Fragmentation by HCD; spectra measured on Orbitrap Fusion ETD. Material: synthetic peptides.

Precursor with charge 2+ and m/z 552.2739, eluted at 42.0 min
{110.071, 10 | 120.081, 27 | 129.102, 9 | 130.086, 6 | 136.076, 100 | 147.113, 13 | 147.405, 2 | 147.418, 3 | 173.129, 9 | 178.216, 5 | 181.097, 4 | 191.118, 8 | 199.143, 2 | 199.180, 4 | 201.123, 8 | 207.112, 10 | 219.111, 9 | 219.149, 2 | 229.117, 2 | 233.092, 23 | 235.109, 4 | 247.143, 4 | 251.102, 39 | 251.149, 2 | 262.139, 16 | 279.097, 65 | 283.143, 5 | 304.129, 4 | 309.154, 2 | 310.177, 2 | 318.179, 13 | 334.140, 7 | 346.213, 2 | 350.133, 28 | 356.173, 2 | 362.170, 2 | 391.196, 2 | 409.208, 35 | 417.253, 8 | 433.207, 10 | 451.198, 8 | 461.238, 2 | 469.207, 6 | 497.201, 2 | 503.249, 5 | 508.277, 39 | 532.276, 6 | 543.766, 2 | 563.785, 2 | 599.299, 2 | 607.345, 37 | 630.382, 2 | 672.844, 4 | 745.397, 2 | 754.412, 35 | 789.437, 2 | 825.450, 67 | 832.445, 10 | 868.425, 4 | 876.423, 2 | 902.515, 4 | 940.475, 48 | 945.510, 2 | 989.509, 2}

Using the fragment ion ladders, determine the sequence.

Neutral precursor mass: 1102.533 Da, from m/z 552.2739 at charge 2+.

For the y series, read from the C-terminus and start from water plus a proton (19.018):
y1 147.113: +128.095 = K
y2 262.139: +115.026 = D
y3 409.208: +147.069 = F
y4 508.277: +99.069 = V
y5 607.345: +99.068 = V
y6 754.412: +147.067 = F
y7 825.450: +71.038 = A
y8 940.475: +115.025 = D
Step from the last y ion to MH+: 163.07 = Y

We read the b series from the N-terminus, starting from a proton (1.007):
b2 279.097: +278.090 = maybe D + Y, or F + M, or M + M(+15.99); order not shown
b3 350.133: +71.036 = A
b4 497.201: +147.068 = F

YDAFVVFDK, calculated mass 1102.534 Da, is the peptide that was matched.

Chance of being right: 0.99
Peak labels: F immonium at 120.08, y1-H2O at 129.10, y1-NH3 at 130.09, Y immonium at 136.08, y1 at 147.11, internal-AF-CO at 191.12, internal-VV at 199.14, internal-AF at 219.11, internal-FV-CO at 219.15, internal-FV at 247.14, a2 at 251.10, y2 at 262.14, b2 at 279.10, internal-AFV at 318.18, internal-DAF at 334.14, internal-FVV at 346.21, b3 at 350.13, internal-VFD at 362.17, y3-H2O at 391.20, y3 at 409.21, internal-AFVV at 417.25, internal-DAFV at 433.21, internal-VVFD at 461.24, a4 at 469.21, b4 at 497.20, y4 at 508.28, prec-NH3(2+) at 543.77, y5 at 607.35, y6 at 754.41, y7 at 825.45, y8 at 940.48